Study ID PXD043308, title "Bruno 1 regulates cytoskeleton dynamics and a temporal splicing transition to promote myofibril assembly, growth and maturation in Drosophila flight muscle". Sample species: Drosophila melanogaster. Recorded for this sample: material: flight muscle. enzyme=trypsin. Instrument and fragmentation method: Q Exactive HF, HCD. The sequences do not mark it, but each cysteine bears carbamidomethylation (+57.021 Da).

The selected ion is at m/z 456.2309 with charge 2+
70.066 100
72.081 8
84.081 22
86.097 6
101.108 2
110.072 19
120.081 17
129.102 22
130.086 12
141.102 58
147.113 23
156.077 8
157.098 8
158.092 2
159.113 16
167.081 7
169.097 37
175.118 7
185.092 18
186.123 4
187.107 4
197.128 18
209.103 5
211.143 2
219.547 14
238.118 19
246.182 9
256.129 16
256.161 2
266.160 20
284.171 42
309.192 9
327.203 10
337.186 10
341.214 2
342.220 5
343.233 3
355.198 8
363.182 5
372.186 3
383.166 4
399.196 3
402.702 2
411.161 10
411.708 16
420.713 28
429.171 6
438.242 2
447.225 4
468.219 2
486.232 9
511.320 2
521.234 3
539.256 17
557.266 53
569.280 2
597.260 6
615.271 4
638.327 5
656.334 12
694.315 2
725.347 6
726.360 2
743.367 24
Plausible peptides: {"APSVASDHK": "high, 99%"}
Formula: C38H62N12O14; Error: -3.9 ppm; Explained intensity: 82%; Bonds covered: 8 of 8; Species: Drosophila melanogaster; Neutral mass: 910.447 Da
Peak assignments:
- 70.066: imm P
- 72.081: imm V
- 84.081: imm K-NH3
- 101.108: imm K
- 110.072: imm H
- 129.102: y1-H2O
- 130.086: y1-NH3
- 141.102: a2
- 147.113: y1
- 157.098: int. PS-CO
- 159.113: int. SV-CO
- 167.081: int. PS-H2O
- 169.097: b2
- 185.092: int. PS
- 187.107: int. SV
- 238.118: b3-H2O
- 256.129: b3
- 266.160: y2-H2O
- 284.171: y2
- 327.203: a4
- 337.186: b4-H2O
- 355.198: b4
- 363.182: y7-H2O 2+
- 372.186: y7 2+
- 399.196: y3
- 411.161: int. ASDH
- 411.708: y8-H2O 2+
- 420.713: y8 2+
- 447.225: p-H2O 2+
- 468.219: y4-H2O
- 486.232: y4
- 539.256: y5-H2O
- 557.266: y5
- 638.327: y6-H2O
- 656.334: y6
- 743.367: y7